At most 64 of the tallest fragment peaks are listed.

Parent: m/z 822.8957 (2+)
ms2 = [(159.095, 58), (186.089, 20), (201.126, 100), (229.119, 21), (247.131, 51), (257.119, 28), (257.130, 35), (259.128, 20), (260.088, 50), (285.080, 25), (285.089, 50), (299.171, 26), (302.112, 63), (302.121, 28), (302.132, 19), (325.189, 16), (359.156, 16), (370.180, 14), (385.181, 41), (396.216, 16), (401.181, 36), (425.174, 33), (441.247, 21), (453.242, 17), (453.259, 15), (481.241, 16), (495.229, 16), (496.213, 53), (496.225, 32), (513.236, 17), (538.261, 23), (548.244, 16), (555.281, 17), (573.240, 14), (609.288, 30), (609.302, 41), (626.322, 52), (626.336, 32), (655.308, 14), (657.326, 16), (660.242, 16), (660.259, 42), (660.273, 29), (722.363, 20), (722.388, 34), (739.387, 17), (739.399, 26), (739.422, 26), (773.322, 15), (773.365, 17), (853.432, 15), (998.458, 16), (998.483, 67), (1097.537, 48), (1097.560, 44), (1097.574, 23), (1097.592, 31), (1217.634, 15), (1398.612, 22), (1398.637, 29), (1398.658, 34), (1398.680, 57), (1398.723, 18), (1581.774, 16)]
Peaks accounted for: 247.131 -> y2 +ID | 548.244 -> y4 +WD | 299.171 -> b3 +IQG | 441.247 -> b5 +AA | 555.281 -> b6 +N | 626.322 -> b7 +A | 739.399 -> b8 +L | 998.483 -> b11 +SGD | 1097.560 -> b12 +V | 1398.658 -> b14 +WD | 229.119 -> y2-H2O | 538.261 -> b6-NH3 | 609.302 -> b7-NH3 | 722.388 -> b8-NH3 | 260.088 -> int SGD | 359.156 -> int SGDV | 401.181 -> int DVW
Sequence: IQGAANALSGDVWDID
Reliability: confident, 99%
Other possibilities: -
Precursor error: -1.4 ppm; Intensity explained: 30%; Species: Homo sapiens

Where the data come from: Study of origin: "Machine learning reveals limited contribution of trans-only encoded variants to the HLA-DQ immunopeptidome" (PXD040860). Organism: Homo sapiens. Sample details: run type: fraction series; strain: IHW09084; material: HLA-homozygous B lymphoblastoid cells; medium: RPMI with 15% fetal bovine serum and sodium pyruvate; extract: HLA-DQ-bound peptides (SPVL3 antibody affinity eluate); fraction: RP-HPLC fraction 24. Keep in mind that nobody digested this sample with a protease before measuring it. MS instrument: TripleTOF 5600.